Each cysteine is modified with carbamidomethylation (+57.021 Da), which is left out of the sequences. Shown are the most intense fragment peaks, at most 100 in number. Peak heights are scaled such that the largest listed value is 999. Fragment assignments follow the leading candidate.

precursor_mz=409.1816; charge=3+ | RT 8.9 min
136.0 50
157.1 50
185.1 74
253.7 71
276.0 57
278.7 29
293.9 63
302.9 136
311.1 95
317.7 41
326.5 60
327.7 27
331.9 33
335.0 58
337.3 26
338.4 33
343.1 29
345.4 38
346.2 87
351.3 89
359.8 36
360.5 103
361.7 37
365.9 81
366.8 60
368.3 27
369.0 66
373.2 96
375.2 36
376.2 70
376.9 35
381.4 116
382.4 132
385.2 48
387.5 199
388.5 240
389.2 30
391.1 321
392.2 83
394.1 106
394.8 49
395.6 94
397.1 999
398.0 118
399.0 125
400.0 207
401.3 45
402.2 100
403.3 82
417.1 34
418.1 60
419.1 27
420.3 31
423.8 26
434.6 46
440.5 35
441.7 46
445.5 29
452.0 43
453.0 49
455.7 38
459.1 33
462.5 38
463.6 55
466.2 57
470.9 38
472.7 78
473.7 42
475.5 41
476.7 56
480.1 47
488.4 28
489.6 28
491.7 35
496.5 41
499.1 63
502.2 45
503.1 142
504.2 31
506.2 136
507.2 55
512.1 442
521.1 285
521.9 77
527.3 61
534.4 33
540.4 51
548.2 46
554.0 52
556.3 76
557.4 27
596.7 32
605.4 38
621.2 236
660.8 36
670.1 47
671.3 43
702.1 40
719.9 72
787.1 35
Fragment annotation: 346.2 (y3 +NGR); 506.2 (y4 +C); 621.2 (y5 +D); 311.1 (y5++); 521.1 (y9++); 185.1 (b2 +AI); 605.4 (b6); 360.5 (b7++ +D); 507.2 (y4 iso1)
Best match: AIAM[Oxidation]TTDCNGR, near certain
Modified residues: oxidation on M4; Calculated monoisotopic mass: 1224.5227 Da; Bonds covered: 4 of 10; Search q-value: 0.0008; From protein: Phosphoribosylformylglycinamidine synthase subunit PurL (purL, A0A2T5IIH5); Species: Trichococcus patagoniensis; Measured neutral mass: 1224.523 Da

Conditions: Sample organism: Trichococcus patagoniensis. The sample: strain: DSM 18806T; material: cells; treatment: growth at 30 °C; extract: French press lysate, in-gel tryptic digest; fraction: gel slice a. Proteolytic enzyme: trypsin. Spectra from LTQ Orbitrap, fragmentation method CID. Fragment m/z values are accurate only to about 0.5.